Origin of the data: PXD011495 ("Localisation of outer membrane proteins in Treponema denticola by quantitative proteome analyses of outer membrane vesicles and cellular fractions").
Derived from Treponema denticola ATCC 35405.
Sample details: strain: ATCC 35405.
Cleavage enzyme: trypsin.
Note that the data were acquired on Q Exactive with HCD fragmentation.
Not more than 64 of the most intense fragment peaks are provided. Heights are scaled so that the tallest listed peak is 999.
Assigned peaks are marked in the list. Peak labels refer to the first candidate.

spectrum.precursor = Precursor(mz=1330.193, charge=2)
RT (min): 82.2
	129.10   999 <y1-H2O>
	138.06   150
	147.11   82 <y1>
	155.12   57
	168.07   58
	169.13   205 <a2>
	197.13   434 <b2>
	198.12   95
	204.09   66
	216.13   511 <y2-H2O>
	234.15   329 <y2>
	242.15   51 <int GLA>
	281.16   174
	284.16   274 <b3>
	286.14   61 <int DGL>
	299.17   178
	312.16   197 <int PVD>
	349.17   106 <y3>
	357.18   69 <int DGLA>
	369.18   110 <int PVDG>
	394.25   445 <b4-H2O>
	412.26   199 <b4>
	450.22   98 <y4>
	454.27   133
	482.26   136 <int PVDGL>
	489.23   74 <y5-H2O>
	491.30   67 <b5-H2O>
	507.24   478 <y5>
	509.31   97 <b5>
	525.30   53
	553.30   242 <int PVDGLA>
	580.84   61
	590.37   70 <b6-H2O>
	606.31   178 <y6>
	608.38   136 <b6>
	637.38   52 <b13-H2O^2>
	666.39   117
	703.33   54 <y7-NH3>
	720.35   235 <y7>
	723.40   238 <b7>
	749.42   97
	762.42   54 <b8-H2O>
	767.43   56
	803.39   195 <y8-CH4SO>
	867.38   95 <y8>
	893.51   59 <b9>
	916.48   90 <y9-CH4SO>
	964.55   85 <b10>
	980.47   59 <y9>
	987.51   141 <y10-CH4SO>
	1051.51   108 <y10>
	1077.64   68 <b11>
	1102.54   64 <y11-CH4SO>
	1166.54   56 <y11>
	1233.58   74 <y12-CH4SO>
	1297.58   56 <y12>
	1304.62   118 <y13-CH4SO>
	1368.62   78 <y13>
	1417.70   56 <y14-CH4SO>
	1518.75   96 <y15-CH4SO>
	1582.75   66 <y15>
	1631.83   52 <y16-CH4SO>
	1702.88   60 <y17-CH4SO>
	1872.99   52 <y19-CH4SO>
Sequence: (+26.02)-LGSKPVDGLALTLAMDALM(+15.99)NVGTDSK
Estimated confidence: strong
Explained intensity: 86% | Cleavages seen: 22 of 25 | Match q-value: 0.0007 | Source protein: Major outer sheath protein (TDE_0405, F7IWF6) | Position in protein: 332-357 | Taxon: Treponema denticola | Measured neutral mass: 2658.371 Da | Order not fixed by the main ion series: L1-G2, G8-L9, T12-L13